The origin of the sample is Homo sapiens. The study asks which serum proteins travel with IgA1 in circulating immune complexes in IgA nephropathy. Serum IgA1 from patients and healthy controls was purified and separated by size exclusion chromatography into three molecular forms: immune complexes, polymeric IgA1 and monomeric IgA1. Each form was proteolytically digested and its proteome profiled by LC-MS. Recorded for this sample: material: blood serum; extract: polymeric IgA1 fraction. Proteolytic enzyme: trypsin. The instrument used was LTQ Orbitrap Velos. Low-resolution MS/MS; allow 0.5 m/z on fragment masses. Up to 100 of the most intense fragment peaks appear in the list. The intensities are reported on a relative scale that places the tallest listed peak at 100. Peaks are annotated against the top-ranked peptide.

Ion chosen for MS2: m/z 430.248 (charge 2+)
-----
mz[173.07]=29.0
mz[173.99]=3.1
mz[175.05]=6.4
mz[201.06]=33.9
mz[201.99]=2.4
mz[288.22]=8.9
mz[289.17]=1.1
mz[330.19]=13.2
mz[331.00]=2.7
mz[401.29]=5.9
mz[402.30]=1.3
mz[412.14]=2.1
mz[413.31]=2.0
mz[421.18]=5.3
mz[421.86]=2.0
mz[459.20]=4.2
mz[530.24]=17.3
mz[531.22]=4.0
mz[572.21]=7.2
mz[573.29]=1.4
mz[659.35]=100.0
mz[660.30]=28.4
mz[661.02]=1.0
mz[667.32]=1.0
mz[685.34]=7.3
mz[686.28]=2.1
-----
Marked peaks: 173.07 [a2]; 175.05 [y1]; 201.06 [b2]; 288.22 [y2]; 330.19 [y5²⁺]; 421.18 [precursor-H2O²⁺]; 572.21 [b5]; 573.29 [b5 M+1]; 659.35 [y5]; 660.30 [y5 M+1]; 667.32 [b6-H2O]; 685.34 [b6]; 686.28 [b6 M+1]
Peptide: ISLEELR
Chance of being right: 45%
Other possibilities: ISELIER 10%
Precursor neutral mass: 858.481 Da